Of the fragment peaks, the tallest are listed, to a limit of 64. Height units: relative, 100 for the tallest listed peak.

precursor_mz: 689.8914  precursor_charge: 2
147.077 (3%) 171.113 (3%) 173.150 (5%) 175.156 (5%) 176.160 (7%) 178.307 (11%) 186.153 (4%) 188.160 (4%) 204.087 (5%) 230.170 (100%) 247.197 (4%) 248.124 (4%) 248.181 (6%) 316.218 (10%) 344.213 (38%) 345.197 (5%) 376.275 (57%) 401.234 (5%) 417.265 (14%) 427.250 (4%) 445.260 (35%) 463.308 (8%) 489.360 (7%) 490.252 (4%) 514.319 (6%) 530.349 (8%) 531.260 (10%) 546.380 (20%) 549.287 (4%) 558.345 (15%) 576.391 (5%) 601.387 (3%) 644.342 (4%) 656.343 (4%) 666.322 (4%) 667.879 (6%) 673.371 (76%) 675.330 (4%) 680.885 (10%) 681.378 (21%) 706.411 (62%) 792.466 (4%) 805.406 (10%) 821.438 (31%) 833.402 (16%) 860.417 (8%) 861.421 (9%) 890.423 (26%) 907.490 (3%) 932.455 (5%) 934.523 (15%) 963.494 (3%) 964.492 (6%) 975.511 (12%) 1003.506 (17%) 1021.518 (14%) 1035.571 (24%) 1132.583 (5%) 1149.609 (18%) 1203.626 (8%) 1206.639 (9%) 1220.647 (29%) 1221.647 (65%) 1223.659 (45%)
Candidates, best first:
- [TMT6plex]-NTLDC[Carbamidomethyl]GLK[TMT6plex] [99%]
PTMs: a TMT 6/10/11-plex tag on the N-terminus, carbamidomethylation on C5 and a TMT 6/10/11-plex tag on K8
Matched intensity: 65%
Cleavages seen: 7 of 7
Protein match: Tricarboxylate transport protein, mitochondrial (Slc25a1, Q8JZU2)
Organism: Mus musculus
Neutral mass: 1377.768 Da
Annotated peaks:
- 376.275: y1
- 489.360: y2
- 546.380: y3
- 706.411: y4
- 821.438: y5
- 934.523: y6
- 1035.571: y7
- 344.213: b1
- 445.260: b2
- 558.345: b3
- 673.371: b4
- 833.402: b5
- 890.423: b6
- 1003.506: b7
- 345.197: y4-NH3++
- 427.250: b2-H2O
- 656.343: b4-NH3
- 316.218: a1
- 417.265: a2
- 530.349: a3
- 805.406: a5
- 975.511: a7
- 680.885: prec-H2O++
- 681.378: prec-NH3++
- 171.113: GL internal
- 230.170: tag ion

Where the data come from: Biological source: Mus musculus. Gnotobiotic mice were colonized with a bacterial consortium, a fungal consortium, both, or kept germ-free to study how gut fungi change the host proteome. Jejunal tissue was analysed with TMT 6-plex labelling, with several samples mixed in each run. Experimental condition: material: jejunal tissue. Protease: trypsin. Recorded with HCD fragmentation (instrument: Orbitrap Fusion Lumos).